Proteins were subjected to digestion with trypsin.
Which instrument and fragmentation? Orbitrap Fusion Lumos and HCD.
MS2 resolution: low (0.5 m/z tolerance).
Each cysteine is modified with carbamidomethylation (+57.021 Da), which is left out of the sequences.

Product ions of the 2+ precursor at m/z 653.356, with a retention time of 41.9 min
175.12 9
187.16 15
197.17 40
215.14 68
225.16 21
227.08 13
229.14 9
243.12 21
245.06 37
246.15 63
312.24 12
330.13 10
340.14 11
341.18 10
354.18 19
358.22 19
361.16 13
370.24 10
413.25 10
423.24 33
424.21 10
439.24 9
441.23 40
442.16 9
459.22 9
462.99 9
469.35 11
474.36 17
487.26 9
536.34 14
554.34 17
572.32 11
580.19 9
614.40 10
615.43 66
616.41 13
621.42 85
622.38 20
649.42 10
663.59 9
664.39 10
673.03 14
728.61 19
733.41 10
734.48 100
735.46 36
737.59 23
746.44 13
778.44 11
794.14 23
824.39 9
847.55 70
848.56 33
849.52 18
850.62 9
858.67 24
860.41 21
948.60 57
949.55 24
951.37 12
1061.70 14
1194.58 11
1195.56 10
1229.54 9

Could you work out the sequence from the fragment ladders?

Precursor: m/z 653.356; charge: 2+; neutral mass: 1304.697 Da.

We read the y series from the C-terminus, starting from water plus a proton (19.018):
y1 175.12: +156.10 = R
y2 246.15: +71.03 = A
y3 361.16: +115.01 = D
y4 474.36: +113.20 = L/I
y5 621.42: +147.06 = F
y6 734.48: +113.06 = L/I
y7 847.55: +113.07 = L/I
y8 948.60: +101.05 = T
y9 1061.70: +113.10 = L/I
Beyond the last y ion, up to the whole peptide (MH+): 244.00 = a gap, perhaps D + E, or F + P, or L/I + M, or M(+15.99) + P

b-ion ladder, read starting at the N-terminus, from a single proton (1.007):
b2 245.06: +244.05 = a gap, perhaps D + E, or F + P, or L/I + M, or M(+15.99) + P
b3 358.22: +113.16 = L/I
b4 459.22: +101.00 = T
b5 572.32: +113.10 = L/I

Reading, N- to C-terminus: [244.05 Da]LTLLFLDAR (unresolved stretches are given as masses). Mass does not tell L from I, so L stands for either.

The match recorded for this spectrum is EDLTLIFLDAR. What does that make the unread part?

244.05 Da is ED, whose residues add up to 244.070.
Calculated mass 1304.698 Da; observed 1304.697 Da.

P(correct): 99%
Assignments: y1 (175.12); b2-H2O (227.08); y2-NH3 (229.14); b2 (245.06); y2 (246.15); a3 (330.13); b3-H2O (340.14); b3 (358.22); y3 (361.16); b4-H2O (441.23); b4-H2O iso1 (442.16); b4 (459.22); y4 (474.36); b5-H2O (554.34); b5 (572.32); y5 (621.42); y5 iso1 (622.38); y6 (734.48); y6 iso1 (735.46); y7 (847.55); y7 iso1 (848.56); y8 (948.60); y8 iso1 (949.55); y9 (1061.70)